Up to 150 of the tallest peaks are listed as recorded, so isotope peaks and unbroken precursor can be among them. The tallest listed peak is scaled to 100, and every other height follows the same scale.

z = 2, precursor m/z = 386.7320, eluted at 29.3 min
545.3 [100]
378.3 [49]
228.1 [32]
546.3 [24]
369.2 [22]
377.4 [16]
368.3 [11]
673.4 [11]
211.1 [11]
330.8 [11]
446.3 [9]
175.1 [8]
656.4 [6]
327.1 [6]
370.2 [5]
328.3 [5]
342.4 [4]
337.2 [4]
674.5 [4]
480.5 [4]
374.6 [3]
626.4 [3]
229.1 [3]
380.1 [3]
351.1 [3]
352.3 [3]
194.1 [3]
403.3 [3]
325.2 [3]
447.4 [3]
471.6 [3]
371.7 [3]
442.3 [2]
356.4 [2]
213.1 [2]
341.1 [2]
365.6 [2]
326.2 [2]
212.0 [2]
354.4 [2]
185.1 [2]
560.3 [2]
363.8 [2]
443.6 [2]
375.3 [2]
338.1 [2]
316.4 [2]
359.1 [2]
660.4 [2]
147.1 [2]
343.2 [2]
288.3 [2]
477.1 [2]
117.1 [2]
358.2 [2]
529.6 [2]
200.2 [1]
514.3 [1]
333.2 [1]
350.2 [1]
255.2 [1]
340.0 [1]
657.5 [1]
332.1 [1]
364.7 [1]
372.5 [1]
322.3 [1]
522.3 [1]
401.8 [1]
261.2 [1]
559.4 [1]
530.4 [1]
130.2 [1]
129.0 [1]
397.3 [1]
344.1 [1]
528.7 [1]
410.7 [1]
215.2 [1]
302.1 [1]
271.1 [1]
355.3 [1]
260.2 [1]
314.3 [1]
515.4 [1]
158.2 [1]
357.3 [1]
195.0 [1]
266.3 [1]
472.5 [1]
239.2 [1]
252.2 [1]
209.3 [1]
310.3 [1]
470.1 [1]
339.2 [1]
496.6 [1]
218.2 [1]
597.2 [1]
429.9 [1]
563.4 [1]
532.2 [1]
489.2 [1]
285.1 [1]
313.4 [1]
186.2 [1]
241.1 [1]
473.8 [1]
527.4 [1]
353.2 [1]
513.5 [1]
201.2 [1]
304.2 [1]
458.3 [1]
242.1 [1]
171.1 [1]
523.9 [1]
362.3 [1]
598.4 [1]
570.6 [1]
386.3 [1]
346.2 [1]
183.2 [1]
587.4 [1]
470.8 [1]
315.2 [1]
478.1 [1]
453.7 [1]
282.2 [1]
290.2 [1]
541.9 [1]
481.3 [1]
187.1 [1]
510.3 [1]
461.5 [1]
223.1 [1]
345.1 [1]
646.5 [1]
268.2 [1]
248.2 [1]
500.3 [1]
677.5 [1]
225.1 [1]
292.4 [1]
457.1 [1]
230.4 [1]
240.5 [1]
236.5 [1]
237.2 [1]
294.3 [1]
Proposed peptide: VQVDALK - 0.99
Chemical formula: C34H61N9O11 | Calculated mass: 771.4491 Da | Bond coverage: 5 of 6 | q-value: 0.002 | Residues the ladder does not order: A5-L6
Assigned peaks: 211.1 (b2-NH3) | 228.1 (b2) | 327.1 (b3) | 337.2 (y6++) | 442.3 (b4) | 446.3 (y4) | 447.4 (y4 13C) | 545.3 (y5) | 546.3 (y5 13C) | 626.4 (b6) | 656.4 (y6-NH3) | 657.5 (y6-NH3 13C) | 673.4 (y6) | 674.5 (y6 13C)

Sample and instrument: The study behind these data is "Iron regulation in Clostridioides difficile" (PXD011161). Source species: Clostridioides difficile 050-P50-2011. Experimental condition: material: cells (cytoplasmic proteome); genotype: wild type; treatment: high iron; dose: 15 µM iron; time: exponential growth phase; medium: Clostridium difficile minimal medium (CDMM). enzyme=trypsin. How were the spectra acquired? On LTQ Orbitrap Elite, using CID. The fragment scans are low resolution (about ±0.5 m/z).